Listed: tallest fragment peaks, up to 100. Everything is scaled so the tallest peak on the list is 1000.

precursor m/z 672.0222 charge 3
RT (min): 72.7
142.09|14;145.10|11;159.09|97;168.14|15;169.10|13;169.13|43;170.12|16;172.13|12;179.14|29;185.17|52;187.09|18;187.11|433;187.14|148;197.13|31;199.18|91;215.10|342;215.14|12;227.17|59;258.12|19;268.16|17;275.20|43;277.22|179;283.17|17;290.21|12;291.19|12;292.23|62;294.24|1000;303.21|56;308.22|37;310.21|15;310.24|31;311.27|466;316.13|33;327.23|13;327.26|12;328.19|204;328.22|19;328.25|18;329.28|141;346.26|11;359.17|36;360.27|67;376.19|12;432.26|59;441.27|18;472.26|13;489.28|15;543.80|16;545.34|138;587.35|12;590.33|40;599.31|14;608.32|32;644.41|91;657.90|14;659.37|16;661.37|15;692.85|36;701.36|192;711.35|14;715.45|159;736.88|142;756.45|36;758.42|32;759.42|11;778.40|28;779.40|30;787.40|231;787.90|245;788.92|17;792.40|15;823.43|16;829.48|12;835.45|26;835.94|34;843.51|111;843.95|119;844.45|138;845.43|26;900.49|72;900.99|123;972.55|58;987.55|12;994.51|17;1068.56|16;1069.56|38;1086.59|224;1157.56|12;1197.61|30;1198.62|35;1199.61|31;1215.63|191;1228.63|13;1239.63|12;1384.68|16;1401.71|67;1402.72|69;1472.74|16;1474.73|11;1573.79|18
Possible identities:
- DVLLTAWENEQAVIERK - good, 90%
Formula: C89H144N24O29; Theoretical neutral mass: 2013.0531 Da; Intensity explained: 60%; Bonds covered: 14 of 16; Measured neutral mass: 2013.045 Da; Order not shown by the fragments: D1-V2, R16-K17
Fragment matches: 303.21 -> y2 | 432.26 -> y3 | 545.34 -> y4 | 644.41 -> y5 | 715.45 -> y6 | 843.51 -> y7 | 972.55 -> y8 | 1086.59 -> y9 | 543.80 -> y9^2 | 1215.63 -> y10 | 608.32 -> y10^2 | 1401.71 -> y11 | 701.36 -> y11^2 | 1472.74 -> y12 | 736.88 -> y12^2 | 1573.79 -> y13 | 787.40 -> y13^2 | 843.95 -> y14^2 | 900.49 -> y15^2 | 215.10 -> b2 | 328.19 -> b3 | 441.27 -> b4 | 1069.56 -> y9-NH3 | 1197.61 -> y10-H2O | 1198.62 -> y10-NH3 | 599.31 -> y10-H2O^2 | 1384.68 -> y11-NH3 | 692.85 -> y11-NH3^2 | 778.40 -> y13-H2O^2 | 187.11 -> a2 | 187.14 -> int(LT-CO) | 197.13 -> int(LT-H2O) | 199.18 -> int(LL-CO) | 215.14 -> int(LT) | 227.17 -> int(LL) | 258.12 -> int(AW) | 316.13 -> int(WE) | 328.22 -> int(LLT) | 359.17 -> int(TAW) | 159.09 -> imm. W | 787.90 -> y13^2 iso1 | 844.45 -> y14^2 iso1 | 900.99 -> y15^2 iso1 | 1402.72 -> y11 iso1

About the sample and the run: The sample was taken from Homo sapiens. Conditions of this sample: strain: U2OS; treatment: untreated; time: 0 h; extract: His10-SUMO-2 conjugate purification (denaturing). The proteins were cleaved with trypsin. The spectra were recorded with HCD fragmentation.